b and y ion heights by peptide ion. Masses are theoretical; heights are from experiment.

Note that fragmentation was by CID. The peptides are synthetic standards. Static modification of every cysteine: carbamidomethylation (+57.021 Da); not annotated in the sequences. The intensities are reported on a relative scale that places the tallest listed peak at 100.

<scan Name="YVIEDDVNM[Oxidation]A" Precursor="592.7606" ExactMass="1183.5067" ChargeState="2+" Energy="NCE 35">
<mz>237.090 263.139 351.133 376.223 450.202 505.266 565.229 620.293 680.256 735.320 809.298 834.388 922.382 948.431</mz>
<relInt>33 44 67 44 22 78 100 33 33 22 44 89 22 56</relInt>
<annotation>"y2" "b2" "y3" "b3" "y4" "b4" "y5" "b5" "y6" "b6" "y7" "b7" "y8" "b8"</annotation>
</scan>

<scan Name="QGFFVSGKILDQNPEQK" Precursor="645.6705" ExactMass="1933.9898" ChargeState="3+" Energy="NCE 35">
<mz>251.137 275.171 308.158 333.156 372.188 404.214 429.701 480.224 482.766 486.243 501.267 539.308 542.785 579.293 596.822 606.833 615.310 635.344 660.851 678.859 717.872 723.346 728.394 743.368 801.928 830.920 851.441 858.395 875.462 894.949 903.973 971.479 1084.563 1192.636</mz>
<relInt>2 5 2 8 7 2 4 14 2 7 23 2 2 8 11 4 13 23 2 100 5 2 42 39 35 1 2 23 37 5 7 11 2 1</relInt>
<annotation>"y4(2+)" "y2" "y5(2+)" "b3" "y6(2+)" "y3" "y7(2+)" "b4" "b9(2+)" "y8(2+)" "y4" "b10(2+)" "y9(2+)" "b5" "b11(2+)" "y10(2+)" "y5" "y11(2+)" "b12(2+)" "y12(2+)" "b13(2+)" "b7" "y13(2+)" "y6" "y14(2+)" "b15(2+)" "b8" "y7" "y15(2+)" "b16(2+)" "y16(2+)" "y8" "y9" "b11"</annotation>
</scan>

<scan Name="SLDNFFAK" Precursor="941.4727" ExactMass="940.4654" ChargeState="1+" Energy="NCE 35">
<mz>316.150 365.218 430.193 512.287 577.262 626.330 724.330 741.357 795.367 854.441</mz>
<relInt>2 36 7 23 35 100 25 35 17 3</relInt>
<annotation>"b3" "y3" "b4" "y4" "b5" "y5" "b6" "y6" "b7" "y7"</annotation>
</scan>

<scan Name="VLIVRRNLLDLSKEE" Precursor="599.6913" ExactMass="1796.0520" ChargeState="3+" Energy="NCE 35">
<mz>213.160 277.103 369.261 405.198 426.282 482.824 492.230 530.780 539.366 581.413 605.314 653.422 696.938 720.341 736.415 760.985 792.957 825.507 833.425 849.499 851.557 964.641</mz>
<relInt>3 1 3 4 6 4 4 3 25 13 7 19 41 7 1 100 3 38 3 4 1 3</relInt>
<annotation>"b2" "y2" "b6(2+)" "y3" "b7(2+)" "b8(2+)" "y4" "y9(2+)" "b9(2+)" "b5" "y5" "b11(2+)" "b12(2+)" "y6" "y12(2+)" "b13(2+)" "y13(2+)" "b14(2+)" "y7" "y14(2+)" "b7" "b8"</annotation>
</scan>

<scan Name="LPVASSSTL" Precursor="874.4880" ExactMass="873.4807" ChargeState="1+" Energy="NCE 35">
<mz>310.213 320.182 381.250 407.214 468.282 494.246 555.314 565.283 642.346 664.351 743.393 761.404</mz>
<relInt>5 2 23 2 19 7 25 100 19 13 33 40</relInt>
<annotation>"b3" "y3" "b4" "y4" "b5" "y5" "b6" "y6" "b7" "y7" "b8" "y8"</annotation>
</scan>

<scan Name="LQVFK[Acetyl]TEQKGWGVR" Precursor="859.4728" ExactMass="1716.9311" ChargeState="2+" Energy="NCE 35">
<mz>242.150 274.187 331.209 341.218 415.735 444.745 480.257 488.287 517.288 530.780 572.822 574.310 601.332 615.833 658.392 689.367 694.372 702.405 722.883 738.902 759.440 772.417 802.931 830.463 888.483 959.506 1016.541 1060.553 1144.636 1201.658 1230.659 1377.727 1387.737 1444.758 1476.796 1543.827</mz>
<relInt>4 2 11 10 1 3 2 3 13 6 3 69 3 9 13 59 9 33 5 89 20 6 10 51 7 38 12 100 8 7 43 45 17 3 24 11</relInt>
<annotation>"b2" "y2" "y3" "b3" "y7(2+)" "b7(2+)" "y8(2+)" "b4" "y4" "y9(2+)" "b9(2+)" "y5" "b10(2+)" "y10(2+)" "b5" "y11(2+)" "b11(2+)" "y6" "b12(2+)" "y12(2+)" "b6" "b13(2+)" "y13(2+)" "y7" "b7" "y8" "b8" "y9" "b9" "b10" "y10" "y11" "b11" "b12" "y12" "b13"</annotation>
</scan>

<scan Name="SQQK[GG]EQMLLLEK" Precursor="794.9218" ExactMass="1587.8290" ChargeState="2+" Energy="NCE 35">
<mz>276.155 344.156 373.728 389.239 422.201 487.722 502.324 544.264 586.294 600.806 615.408 623.347 657.348 687.376 715.337 721.869 746.448 751.406 843.396 874.507 974.436 1003.549 1087.520 1200.604 1245.687 1313.688 1373.746 1442.731</mz>
<relInt>19 9 2 70 4 1 75 4 21 7 45 6 6 52 23 6 38 8 14 46 21 100 42 62 59 46 24 23</relInt>
<annotation>"y2" "b3" "y6(2+)" "y3" "b6(2+)" "b7(2+)" "y4" "b8(2+)" "b4" "b9(2+)" "y5" "y9(2+)" "b10(2+)" "y10(2+)" "b5" "b11(2+)" "y6" "y11(2+)" "b6" "y7" "b7" "y8" "b8" "b9" "y9" "b10" "y10" "b11"</annotation>
</scan>

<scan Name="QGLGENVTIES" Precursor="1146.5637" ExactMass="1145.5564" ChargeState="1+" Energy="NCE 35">
<mz>485.235 662.336 698.347 799.394 848.400 912.479 961.484 1018.505 1041.521</mz>
<relInt>4 4 14 12 4 66 6 2 100</relInt>
<annotation>"b5" "y6" "b7" "b8" "y8" "b9" "y9" "y10" "b10"</annotation>
</scan>

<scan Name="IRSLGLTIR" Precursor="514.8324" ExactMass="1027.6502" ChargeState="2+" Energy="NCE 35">
<mz>175.119 270.192 288.203 320.711 357.224 371.235 389.251 427.777 458.290 470.309 502.335 527.330 559.356 640.414 672.440 741.462 759.472 854.546</mz>
<relInt>34 20 11 2 7 7 9 2 14 7 10 4 26 19 20 40 100 43</relInt>
<annotation>"y1" "b2" "y2" "b6(2+)" "b3" "b7(2+)" "y3" "b8(2+)" "y8(2+)" "b4" "y4" "b5" "y5" "b6" "y6" "b7" "y7" "b8"</annotation>
</scan>